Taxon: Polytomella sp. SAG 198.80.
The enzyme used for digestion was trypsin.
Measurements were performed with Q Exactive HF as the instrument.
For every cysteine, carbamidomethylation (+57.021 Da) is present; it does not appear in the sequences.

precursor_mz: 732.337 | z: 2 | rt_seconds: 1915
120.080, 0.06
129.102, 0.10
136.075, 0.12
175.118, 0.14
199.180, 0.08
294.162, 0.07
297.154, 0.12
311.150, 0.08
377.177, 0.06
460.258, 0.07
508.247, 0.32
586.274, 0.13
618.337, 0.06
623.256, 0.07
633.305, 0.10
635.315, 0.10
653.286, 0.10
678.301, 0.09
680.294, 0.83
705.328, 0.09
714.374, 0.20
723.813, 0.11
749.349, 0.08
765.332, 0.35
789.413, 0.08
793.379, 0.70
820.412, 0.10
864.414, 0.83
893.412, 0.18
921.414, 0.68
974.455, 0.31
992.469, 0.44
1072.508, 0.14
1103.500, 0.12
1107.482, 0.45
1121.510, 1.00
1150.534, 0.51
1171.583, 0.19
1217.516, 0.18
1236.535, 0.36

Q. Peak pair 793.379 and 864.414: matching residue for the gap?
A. The two peaks differ by 71.035; this matches alanine (A), residue mass 71.037.

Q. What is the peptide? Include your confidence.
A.
#1 EGGVEQAIGDFEGR, probability 99%

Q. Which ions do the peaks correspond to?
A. 120.080 = imm(F); 175.118 = y1; 508.247 = y4; 653.286 = b7-H2O; 680.294 = y6; 723.813 = precursor-NH3²⁺; 793.379 = y7; 864.414 = y8; 974.455 = y9-H2O; 992.469 = y9; 1103.500 = b11; 1121.510 = y10